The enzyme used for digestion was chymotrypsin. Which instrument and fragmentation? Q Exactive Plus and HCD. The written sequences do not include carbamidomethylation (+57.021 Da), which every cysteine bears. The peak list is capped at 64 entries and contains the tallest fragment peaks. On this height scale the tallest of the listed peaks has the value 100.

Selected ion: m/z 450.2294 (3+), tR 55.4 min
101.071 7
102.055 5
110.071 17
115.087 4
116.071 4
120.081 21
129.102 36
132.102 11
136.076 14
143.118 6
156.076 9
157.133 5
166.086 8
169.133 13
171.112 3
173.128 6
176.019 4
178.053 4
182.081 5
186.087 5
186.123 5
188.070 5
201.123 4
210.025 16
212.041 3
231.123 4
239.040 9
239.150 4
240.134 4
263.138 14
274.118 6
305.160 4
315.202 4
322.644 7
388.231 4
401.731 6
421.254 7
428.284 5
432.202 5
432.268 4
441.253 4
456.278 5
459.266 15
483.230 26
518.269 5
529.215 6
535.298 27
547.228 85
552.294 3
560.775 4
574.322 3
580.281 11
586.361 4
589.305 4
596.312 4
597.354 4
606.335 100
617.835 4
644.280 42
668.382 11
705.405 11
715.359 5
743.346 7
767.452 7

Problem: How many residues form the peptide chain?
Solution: 12 residues.

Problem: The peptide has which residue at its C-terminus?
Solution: F (phenylalanine).

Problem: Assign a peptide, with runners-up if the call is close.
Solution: RM[+15.9949]AGDPVANVRF
Match probability: 99%

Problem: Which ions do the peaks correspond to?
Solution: 606.335: y5, 547.228: b5, 644.280: b6, 535.298: y4, 483.230: b5-CH4SO, 120.081: immonium F, 705.405: y6, 580.281: b6-CH4SO, 166.086: y1, 322.644: b6++, 421.254: y3, 743.346: b7, 529.215: b5-H2O, 274.118: b5++, 401.731: y7++, 143.118: int VA-CO, 432.202: b4, 186.087: int AN, 715.359: a7, 518.269: y4-NH3, 589.305: y5-NH3, 441.253: int ANVR, 305.160: y2-NH3, 171.112: int VA

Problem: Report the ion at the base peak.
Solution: It is y5 at m/z 606.335: the last 5 residues (ANVRF), charge 1+.

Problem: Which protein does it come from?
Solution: Serine/threonine-protein phosphatase 2A 65 kDa regulatory subunit A alpha isoform (PPP2R1A, P30153), residues 527 to 538.

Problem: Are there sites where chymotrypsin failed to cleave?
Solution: None were missed.

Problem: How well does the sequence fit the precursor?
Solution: A theoretical m/z of 450.2312 puts the error at -4.0 ppm.